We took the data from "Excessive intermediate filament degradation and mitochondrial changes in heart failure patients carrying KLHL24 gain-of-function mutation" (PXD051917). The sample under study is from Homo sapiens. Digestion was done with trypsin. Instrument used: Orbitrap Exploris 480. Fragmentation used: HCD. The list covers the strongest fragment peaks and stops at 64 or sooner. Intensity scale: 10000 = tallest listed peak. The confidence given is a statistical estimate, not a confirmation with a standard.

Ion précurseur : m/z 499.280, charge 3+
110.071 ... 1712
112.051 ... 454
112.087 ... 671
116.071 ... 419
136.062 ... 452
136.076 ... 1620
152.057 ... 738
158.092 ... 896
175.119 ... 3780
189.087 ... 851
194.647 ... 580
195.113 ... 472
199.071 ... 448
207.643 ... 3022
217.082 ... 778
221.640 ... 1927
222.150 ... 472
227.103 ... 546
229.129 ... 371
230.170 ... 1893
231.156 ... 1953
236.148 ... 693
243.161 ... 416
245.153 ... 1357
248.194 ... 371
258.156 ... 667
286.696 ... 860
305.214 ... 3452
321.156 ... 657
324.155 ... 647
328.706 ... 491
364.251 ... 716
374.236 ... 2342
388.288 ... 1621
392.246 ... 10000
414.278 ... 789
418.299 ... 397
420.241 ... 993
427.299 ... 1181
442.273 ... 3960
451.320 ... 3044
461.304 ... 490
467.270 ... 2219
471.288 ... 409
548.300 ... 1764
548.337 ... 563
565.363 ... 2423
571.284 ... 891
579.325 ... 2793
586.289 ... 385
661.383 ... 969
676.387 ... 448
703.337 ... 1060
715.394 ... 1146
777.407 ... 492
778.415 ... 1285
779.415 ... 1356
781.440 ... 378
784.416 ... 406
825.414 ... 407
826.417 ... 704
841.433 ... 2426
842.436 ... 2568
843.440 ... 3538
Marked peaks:
- b(1), 392.246
- tag ion, 305.214
- y(1), 451.320
- y(2), 565.363
- b(4), 715.394
- a(1), 364.251
- int PPE, 324.155
- y(2)-NH3, 548.337
- a(2), 461.304
- b(2)-H2O, 471.288
- b(5)-H2O, 784.416
- y(4), 781.440
Likeliest peptide: [TMTpro]-SPPESENK[TMTpro]
Match probability: 0.98
PTMs: a TMTpro tag on the N-terminus and a TMTpro tag on K8
Molecular formula: C52[13C]14H108N12[15N]4O22
Monoisotopic mass: 1494.8175 Da
Intensity explained: 27%
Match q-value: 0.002
Taxon: Homo sapiens
Observed mass: 1494.818 Da